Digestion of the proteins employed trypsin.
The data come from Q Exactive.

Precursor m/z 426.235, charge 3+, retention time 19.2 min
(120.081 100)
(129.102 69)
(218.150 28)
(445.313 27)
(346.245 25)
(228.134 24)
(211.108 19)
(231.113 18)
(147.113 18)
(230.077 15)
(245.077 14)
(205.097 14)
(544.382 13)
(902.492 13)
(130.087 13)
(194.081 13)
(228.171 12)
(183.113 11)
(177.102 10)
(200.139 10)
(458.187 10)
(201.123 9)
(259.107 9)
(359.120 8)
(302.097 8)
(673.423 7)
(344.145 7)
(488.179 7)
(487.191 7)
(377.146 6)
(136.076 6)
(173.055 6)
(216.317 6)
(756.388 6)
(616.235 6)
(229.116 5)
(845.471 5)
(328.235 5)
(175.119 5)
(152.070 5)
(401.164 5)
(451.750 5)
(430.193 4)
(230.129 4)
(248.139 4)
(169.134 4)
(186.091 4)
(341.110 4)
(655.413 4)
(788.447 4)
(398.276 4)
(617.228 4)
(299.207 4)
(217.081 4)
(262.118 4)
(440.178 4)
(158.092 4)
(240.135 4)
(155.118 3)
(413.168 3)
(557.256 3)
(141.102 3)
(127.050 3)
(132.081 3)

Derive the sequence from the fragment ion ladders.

Precursor: m/z 426.235; charge: 3+; neutral mass: 1275.683 Da.

y series read C-terminus first; origin at water plus a proton (19.018):
y1 147.113: +128.095 = K
y2 218.150: +71.037 = A
y3 346.245: +128.095 = K
y4 445.313: +99.068 = V
y5 544.382: +99.069 = V
y6 673.423: +129.041 = E
y7 788.447: +115.024 = D
y8 845.471: +57.024 = G
y9 902.492: +57.021 = G
MH+ - last y ion: 374.20 = an unresolved gap

What the steps support is <374.20>GGDEVVKAK; they leave the rest open.

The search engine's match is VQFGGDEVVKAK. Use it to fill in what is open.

374.20 = VQF (calculated 374.195)
Peptide mass: 1275.682 Da (calculated).

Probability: 0.99
Peaks accounted for:
120.081  immonium F
129.102  y1-H2O
130.087  y1-NH3
147.113  y1
173.055  int. GD
177.102  int. FG-CO
200.139  a2
201.123  y2-NH3
205.097  int. FG
211.108  b2-NH3
217.081  int. DE-CO
218.150  y2
228.134  b2
228.171  int. VK
229.116  int. EV
230.077  int. GGD
245.077  int. DE
262.118  int. FGG
299.207  int. VKA
302.097  int. GDE
328.235  y3-H2O
344.145  int. DEV
346.245  y3
359.120  int. GGDE
377.146  int. FGGD
398.276  int. VVKA
401.164  int. GDEV
445.313  y4
451.750  y9 2+
544.382  y5
655.413  y6-H2O
673.423  y6
788.447  y7
845.471  y8
902.492  y9